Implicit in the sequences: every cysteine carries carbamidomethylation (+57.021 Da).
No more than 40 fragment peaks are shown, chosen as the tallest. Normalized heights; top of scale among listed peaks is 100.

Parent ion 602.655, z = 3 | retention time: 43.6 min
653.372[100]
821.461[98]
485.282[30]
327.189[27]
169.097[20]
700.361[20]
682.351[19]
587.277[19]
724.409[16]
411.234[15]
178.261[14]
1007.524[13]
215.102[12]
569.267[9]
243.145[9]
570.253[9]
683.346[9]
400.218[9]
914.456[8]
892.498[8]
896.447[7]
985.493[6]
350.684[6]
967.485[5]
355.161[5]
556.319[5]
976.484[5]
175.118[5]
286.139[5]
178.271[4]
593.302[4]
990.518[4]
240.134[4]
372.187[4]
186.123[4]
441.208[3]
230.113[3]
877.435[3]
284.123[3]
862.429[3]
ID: QTAASAGLVDAPAPAPAAAR (prob. 99%)
Calculated mass: 1804.9432 Da
Matched intensity: 88%
Cleavages seen: 12 of 19
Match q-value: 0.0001
From protein: Synapsin-2 (SYN2, A0A096MUZ6)
Protein positions: 94-113
Measured neutral mass: 1804.943 Da
Order not fixed by the main ion series: Q1-T2, S5-G7, P16-A19
Marked peaks:
653.372[100] "y7"
821.461[98] "y9"
485.282[30] "y5"
327.189[27] "y7²⁺"
169.097[20] "internal-AP"
700.361[20] "b8"
682.351[19] "b8-H2O"
587.277[19] "b7"
724.409[16] "y8"
411.234[15] "y9²⁺"
178.261[14] "?"
1007.524[13] "y11"
215.102[12] "internal-VD"
569.267[9] "b7-H2O"
243.145[9] "y5²⁺"
570.253[9] "b7-NH3"
683.346[9] "?"
400.218[9] "?"
914.456[8] "b10"
892.498[8] "y10"
896.447[7] "b10-H2O"
985.493[6] "b11"
350.684[6] "?"
967.485[5] "b11-H2O"
355.161[5] "b4-NH3"
556.319[5] "y6"
976.484[5] "?"
175.118[5] "y1"
286.139[5] "internal-VDA"
178.271[4] "?"
593.302[4] "?"
990.518[4] "?"
240.134[4] "internal-APA"
372.187[4] "b4"
186.123[4] "?"
441.208[3] "b5-H2O"
230.113[3] "b2"
877.435[3] "?"
284.123[3] "b3-NH3"
862.429[3] "?"

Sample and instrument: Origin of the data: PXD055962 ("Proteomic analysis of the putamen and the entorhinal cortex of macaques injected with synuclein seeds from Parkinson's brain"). Experimental condition: organism: Papio (baboon). Cleavage enzyme: trypsin. Which instrument and fragmentation? Orbitrap Fusion Lumos and HCD.